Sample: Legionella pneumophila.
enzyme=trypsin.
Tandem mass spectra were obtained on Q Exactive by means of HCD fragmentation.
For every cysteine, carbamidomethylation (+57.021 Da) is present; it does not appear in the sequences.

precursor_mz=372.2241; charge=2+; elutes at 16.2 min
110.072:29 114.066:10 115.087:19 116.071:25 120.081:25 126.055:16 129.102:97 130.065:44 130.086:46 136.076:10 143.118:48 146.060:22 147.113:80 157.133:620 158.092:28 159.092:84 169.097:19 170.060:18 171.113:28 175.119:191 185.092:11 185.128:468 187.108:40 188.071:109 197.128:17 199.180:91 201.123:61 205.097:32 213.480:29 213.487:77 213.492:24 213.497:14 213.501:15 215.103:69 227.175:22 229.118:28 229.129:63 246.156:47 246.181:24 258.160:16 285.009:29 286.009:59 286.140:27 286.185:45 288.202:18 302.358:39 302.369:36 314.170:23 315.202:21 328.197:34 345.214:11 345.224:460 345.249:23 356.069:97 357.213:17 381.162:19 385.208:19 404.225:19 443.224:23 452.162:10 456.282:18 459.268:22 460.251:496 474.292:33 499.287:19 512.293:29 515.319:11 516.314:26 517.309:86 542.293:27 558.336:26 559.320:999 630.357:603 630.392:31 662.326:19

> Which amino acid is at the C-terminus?
Arginine [R].

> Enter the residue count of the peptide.
7 residues.

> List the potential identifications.
LAVDVAR
Assignment confidence: high

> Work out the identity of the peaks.
143.118 internal-AV-CO
157.133 a2
158.092 y1-NH3
171.113 internal-AV
175.119 y1
185.128 b2
187.108 internal-VD-CO
215.103 internal-VD
229.129 y2-NH3
246.156 y2
286.140 internal-AVD
314.170 internal-VDV
328.197 y3-NH3
345.224 y3
385.208 internal-AVDV
443.224 y4-NH3
460.251 y4
542.293 y5-NH3
559.320 y5
630.357 y6

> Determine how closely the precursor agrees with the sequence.
The m/z calculates to 372.2241, so the error is -0.1 ppm.